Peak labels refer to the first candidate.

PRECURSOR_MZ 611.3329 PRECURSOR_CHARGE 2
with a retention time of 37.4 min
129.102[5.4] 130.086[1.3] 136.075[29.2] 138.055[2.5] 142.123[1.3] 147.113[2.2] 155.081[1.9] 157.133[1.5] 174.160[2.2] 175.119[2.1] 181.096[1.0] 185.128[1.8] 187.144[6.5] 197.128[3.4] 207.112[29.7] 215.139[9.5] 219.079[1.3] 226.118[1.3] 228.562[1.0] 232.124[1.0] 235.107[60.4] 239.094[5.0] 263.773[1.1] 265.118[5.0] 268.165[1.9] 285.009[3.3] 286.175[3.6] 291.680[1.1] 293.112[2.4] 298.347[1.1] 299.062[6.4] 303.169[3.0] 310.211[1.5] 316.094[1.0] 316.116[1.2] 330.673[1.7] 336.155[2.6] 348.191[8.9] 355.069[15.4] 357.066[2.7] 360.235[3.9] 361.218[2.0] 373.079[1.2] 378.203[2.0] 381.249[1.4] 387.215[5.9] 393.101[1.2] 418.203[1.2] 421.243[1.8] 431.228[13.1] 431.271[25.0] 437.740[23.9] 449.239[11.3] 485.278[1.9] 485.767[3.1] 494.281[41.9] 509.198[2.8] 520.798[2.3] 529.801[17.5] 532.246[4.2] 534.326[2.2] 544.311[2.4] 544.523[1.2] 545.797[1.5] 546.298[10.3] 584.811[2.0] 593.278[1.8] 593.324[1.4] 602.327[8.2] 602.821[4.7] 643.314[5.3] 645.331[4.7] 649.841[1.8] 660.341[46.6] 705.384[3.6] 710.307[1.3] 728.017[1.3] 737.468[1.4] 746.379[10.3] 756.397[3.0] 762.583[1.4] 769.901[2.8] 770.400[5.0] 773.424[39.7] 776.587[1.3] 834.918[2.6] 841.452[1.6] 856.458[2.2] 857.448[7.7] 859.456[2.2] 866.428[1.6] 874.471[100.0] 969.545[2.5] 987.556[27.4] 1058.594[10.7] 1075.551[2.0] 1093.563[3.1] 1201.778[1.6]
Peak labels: {"129.102": "y1-18", "130.086": "y1-17", "136.075": "imm(Y)", "147.113": "y1", "157.133": "internal-AI-28", "185.128": "internal-AI", "187.144": "internal-IT-28", "197.128": "internal-IT-18", "207.112": "a2", "215.139": "internal-IT", "235.107": "b2", "268.165": "internal-AIT-18", "286.175": "internal-AIT", "330.673": "y6(2+)", "348.191": "b3", "360.235": "y3", "387.215": "y7(2+)", "421.243": "a4", "431.228": "b4-18", "431.271": "y4", "437.740": "y8(2+)", "449.239": "b4", "485.278": "y9-18(2+)", "485.767": "y9-17(2+)", "494.281": "y9(2+)", "520.798": "y10-18(2+)", "529.801": "y10(2+)", "544.311": "b5-18", "546.298": "y5", "602.327": "prec-18(2+)", "602.821": "prec-17(2+)", "643.314": "y6-17", "660.341": "y6", "756.397": "y7-17", "773.424": "y7", "856.458": "y8-18", "857.448": "y8-17", "874.471": "y8", "969.545": "y9-18", "987.556": "y9", "1058.594": "y10", "1075.551": "b10"}
Best candidate: YAITLNDAGRK [firm]
Modifications: none | Molecular formula: C53H88N16O17 | Theoretical neutral mass: 1220.6513 Da | Share of listed intensity explained: 81% | Backbone bonds with an ion: 9 of 10 | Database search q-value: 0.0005

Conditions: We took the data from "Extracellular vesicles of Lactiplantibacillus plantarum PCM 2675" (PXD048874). The peptides result from digestion with trypsin. MS instrument: Q Exactive HF.